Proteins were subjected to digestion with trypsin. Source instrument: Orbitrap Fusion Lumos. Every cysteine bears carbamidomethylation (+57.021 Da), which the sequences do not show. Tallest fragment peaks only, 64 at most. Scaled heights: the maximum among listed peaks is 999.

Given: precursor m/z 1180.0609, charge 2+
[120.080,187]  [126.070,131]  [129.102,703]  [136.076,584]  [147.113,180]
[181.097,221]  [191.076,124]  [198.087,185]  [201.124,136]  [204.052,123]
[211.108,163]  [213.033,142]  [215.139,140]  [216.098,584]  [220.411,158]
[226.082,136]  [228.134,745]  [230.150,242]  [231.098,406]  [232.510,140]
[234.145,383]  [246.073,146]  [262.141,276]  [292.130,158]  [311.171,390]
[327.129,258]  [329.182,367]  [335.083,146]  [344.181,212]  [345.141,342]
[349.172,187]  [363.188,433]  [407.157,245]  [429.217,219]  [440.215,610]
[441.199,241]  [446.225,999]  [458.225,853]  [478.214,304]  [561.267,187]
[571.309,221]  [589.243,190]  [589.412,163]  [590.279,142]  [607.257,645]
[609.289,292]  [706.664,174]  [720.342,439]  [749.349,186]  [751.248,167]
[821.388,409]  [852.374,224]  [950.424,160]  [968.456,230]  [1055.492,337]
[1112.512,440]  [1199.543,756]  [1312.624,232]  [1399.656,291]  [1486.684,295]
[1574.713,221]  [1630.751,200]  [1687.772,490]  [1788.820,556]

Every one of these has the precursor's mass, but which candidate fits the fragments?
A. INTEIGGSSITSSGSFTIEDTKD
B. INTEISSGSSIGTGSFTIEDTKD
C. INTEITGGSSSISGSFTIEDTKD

(C)

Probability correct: 0.99
Labelled peaks: 120.080 immonium F | 198.087 internal NT-H2O | 201.124 internal SI | 211.108 b(2)-NH3 | 215.139 internal IT | 216.098 internal NT | 228.134 b(2) | 230.150 internal TK | 231.098 internal TE | 262.141 y(2) | 292.130 internal GSF | 311.171 b(3)-H2O | 327.129 internal NTE-H2O | 329.182 b(3) | 344.181 internal TEI | 345.141 internal NTE | 363.188 y(3) | 440.215 b(4)-H2O | 441.199 b(4)-NH3 | 458.225 b(4) | 478.214 y(4) | 571.309 b(5) | 589.243 y(5)-H2O | 607.257 y(5) | 720.342 y(6) | 821.388 y(7) | 968.456 y(8) | 1055.492 y(9) | 1112.512 y(10) | 1199.543 y(11) | 1312.624 y(12) | 1399.656 y(13) | 1486.684 y(14) | 1630.751 y(16) | 1687.772 y(17) | 1788.820 y(18)